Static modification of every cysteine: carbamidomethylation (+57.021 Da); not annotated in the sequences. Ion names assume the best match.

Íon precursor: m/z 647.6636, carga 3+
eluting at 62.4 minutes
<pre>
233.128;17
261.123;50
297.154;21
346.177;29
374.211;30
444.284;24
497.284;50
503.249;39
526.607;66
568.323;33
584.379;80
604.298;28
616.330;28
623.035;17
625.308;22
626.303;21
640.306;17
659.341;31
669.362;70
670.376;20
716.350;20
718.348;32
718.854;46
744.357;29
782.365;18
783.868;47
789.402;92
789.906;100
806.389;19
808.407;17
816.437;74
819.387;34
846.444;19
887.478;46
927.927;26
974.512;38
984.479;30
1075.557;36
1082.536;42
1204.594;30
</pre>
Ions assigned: 497.28 -> y4; 568.32 -> y5 +A; 669.36 -> y6 +T; 816.44 -> y7 +F; 887.48 -> y8 +A; 974.51 -> y9 +S; 1075.56 -> y10 +T; 1204.59 -> y11 +E; 659.34 -> y12++ +I; 789.40 -> y14++ +PY; 526.61 -> y14+++; 346.18 -> b3-H2O; 782.37 -> b14-H2O++; 374.21 -> int. LPY; 503.25 -> int. PYIE; 604.30 -> int. PYIET; 789.91 -> y14++ M+1
Possible sequences: {"YSLPYIETSAFTAHNVK": "very strong, 99%"}
Modified residues: none
Theoretical neutral mass: 1939.9680 Da
Matched intensity: 55%
Backbone bonds with an ion: 10 of 16

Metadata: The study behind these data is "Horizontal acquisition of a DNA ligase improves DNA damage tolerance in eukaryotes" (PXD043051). Biological source: Adineta vaga. Conditions of this sample: material: whole animal soluble protein extract. The enzyme used for digestion was trypsin. Measurements were performed with timsTOF Pro as the instrument.